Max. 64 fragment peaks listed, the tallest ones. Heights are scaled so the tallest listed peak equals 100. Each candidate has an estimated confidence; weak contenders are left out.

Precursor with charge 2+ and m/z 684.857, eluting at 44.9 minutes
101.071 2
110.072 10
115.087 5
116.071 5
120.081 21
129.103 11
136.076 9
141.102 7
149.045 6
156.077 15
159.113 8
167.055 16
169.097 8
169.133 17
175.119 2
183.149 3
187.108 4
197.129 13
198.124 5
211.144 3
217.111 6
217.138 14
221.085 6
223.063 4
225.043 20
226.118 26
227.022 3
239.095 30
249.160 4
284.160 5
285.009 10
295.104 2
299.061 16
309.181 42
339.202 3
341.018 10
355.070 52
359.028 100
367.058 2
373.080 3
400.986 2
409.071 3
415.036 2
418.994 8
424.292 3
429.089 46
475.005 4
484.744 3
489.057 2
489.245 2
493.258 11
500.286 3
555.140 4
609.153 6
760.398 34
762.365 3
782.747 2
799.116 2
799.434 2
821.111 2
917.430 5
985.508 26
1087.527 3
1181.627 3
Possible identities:
1. APLGIGYAHGYLH [90%]
Modifications: none | Chemical formula: C65H93N17O16 | Theoretical neutral mass: 1367.6986 Da | Matched intensity: 9% | Cleavages seen: 6 of 12 | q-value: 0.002 | Protein: Uncharacterized protein (HERILL_LOCUS5718, A0A7R8UMG2) | Taxon: Hermetia illucens | Stretches of unproven order: A1-P2, G6-H9, G10-L12
Ions assigned:
101.071 2 n/a
110.072 10 imm(H)
115.087 5 n/a
116.071 5 n/a
120.081 21 n/a
129.103 11 n/a
136.076 9 imm(Y)
141.102 7 a2
149.045 6 n/a
156.077 15 y1
159.113 8 n/a
167.055 16 n/a
169.097 8 b2
169.133 17 n/a
175.119 2 n/a
183.149 3 n/a
187.108 4 n/a
197.129 13 n/a
198.124 5 n/a
211.144 3 n/a
217.111 6 n/a
217.138 14 n/a
221.085 6 n/a
223.063 4 n/a
225.043 20 n/a
226.118 26 n/a
227.022 3 n/a
239.095 30 n/a
249.160 4 n/a
284.160 5 n/a
285.009 10 n/a
295.104 2 n/a
299.061 16 n/a
309.181 42 n/a
339.202 3 b4
341.018 10 n/a
355.070 52 n/a
359.028 100 n/a
367.058 2 n/a
373.080 3 n/a
400.986 2 n/a
409.071 3 n/a
415.036 2 n/a
418.994 8 n/a
424.292 3 n/a
429.089 46 n/a
475.005 4 n/a
484.744 3 n/a
489.057 2 n/a
489.245 2 y4
493.258 11 n/a
500.286 3 n/a
555.140 4 n/a
609.153 6 n/a
760.398 34 n/a
762.365 3 n/a
782.747 2 n/a
799.116 2 n/a
799.434 2 n/a
821.111 2 n/a
917.430 5 y8
985.508 26 n/a
1087.527 3 y10
1181.627 3 n/a

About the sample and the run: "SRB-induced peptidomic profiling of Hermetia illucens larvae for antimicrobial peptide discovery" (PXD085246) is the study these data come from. Sample from Hermetia illucens. Sample conditions: material: whole larvae; time: fifth-instar larvae, 24 h after challenge; treatment: untreated control; extract: 8 M urea lysate, ultrafiltration filtrate (peptides). The analysis was done without digesting the sample with a protease. Fragmentation: HCD; instrument: Q Exactive HF-X.